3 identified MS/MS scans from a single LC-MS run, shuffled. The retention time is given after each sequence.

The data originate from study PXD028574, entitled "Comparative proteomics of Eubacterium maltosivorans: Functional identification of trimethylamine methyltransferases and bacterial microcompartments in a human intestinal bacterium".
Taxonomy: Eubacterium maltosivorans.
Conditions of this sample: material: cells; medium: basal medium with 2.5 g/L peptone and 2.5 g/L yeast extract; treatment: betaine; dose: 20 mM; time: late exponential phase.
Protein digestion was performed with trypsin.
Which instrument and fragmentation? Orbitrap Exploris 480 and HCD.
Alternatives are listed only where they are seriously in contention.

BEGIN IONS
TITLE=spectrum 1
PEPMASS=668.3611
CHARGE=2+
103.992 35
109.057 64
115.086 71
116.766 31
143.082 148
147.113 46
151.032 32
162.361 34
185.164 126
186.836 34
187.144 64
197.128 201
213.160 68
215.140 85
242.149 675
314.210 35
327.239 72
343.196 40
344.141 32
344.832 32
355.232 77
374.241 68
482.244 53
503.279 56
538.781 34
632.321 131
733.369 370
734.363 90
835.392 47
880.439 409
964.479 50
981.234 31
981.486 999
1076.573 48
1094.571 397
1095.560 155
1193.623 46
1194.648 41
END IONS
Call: AAVITFTEENIK
Chance of being right: 99%
Annotation: {"y1": 147.113, "y3": 374.241, "y4": 503.279, "y5": 632.321, "y6": 733.369, "y7": 880.439, "y8": 981.486, "y9": 1094.571, "y10": 1193.623, "b2": 143.082, "b3": 242.149, "b4": 355.232, "y8-H2O++": 482.244, "y9-H2O": 1076.573, "y9-H2O++": 538.781, "a2": 115.086, "a4": 327.239, "internal VI-CO": 185.164, "internal IT-CO": 187.144, "internal IT-H2O": 197.128, "internal VI": 213.160, "internal IT": 215.140}
Elution time: 25.4 minutes

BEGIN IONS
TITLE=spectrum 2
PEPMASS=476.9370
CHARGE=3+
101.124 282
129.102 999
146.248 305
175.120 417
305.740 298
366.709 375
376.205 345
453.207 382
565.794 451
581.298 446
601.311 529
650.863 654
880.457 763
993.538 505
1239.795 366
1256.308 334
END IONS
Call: KVAHLEAVKYDR
Chance of being right: 99%
Annotation: {"y1": 175.120, "y3": 453.207, "y4": 581.298, "y6++": 376.205, "y7": 880.457, "y8": 993.538, "y9++": 565.794, "y10++": 601.311, "y11++": 650.863, "b7-NH3++": 366.709}
Elution time: 15.8 minutes

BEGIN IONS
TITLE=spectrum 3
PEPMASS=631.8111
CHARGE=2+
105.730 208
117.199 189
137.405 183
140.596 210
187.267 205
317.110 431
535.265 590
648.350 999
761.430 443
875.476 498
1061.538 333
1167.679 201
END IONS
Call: SNDANIITMGAR
Chance of being right: 99%
Annotation: {"y5": 535.265, "y6": 648.350, "y7": 761.430, "y8": 875.476, "y10": 1061.538, "b3": 317.110}
Elution time: 18.6 minutes